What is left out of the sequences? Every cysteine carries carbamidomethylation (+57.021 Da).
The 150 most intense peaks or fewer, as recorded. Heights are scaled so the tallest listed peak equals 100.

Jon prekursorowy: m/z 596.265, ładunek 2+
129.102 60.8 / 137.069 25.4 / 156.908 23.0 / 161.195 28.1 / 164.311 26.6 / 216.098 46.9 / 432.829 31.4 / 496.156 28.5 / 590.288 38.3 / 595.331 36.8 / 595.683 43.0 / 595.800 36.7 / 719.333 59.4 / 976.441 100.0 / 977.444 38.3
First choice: SQEQESEAQR
Confidence: 90%
Could also be: none in contention
Modified residues: none
Molecular formula: C45H74N16O22
Monoisotopic mass: 1190.5164 Da
Bond coverage: 3 of 9
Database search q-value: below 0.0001
From protein: Regulator of nonsense transcripts 3A (UPF3A, Q9H1J1)
Residues: 351-360
Protein's organism: Homo sapiens
Labelled peaks: [(216.098, "b2"), (590.288, "y5"), (719.333, "y6"), (976.441, "y8"), (977.444, "y8 isotope")]

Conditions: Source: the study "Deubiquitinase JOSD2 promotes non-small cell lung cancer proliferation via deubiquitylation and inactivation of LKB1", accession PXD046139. The sample was obtained from Homo sapiens. Experimental condition: material: cell lysate affinity pull-down. Digestion was done with trypsin. Acquisition: HCD on Q Exactive Plus.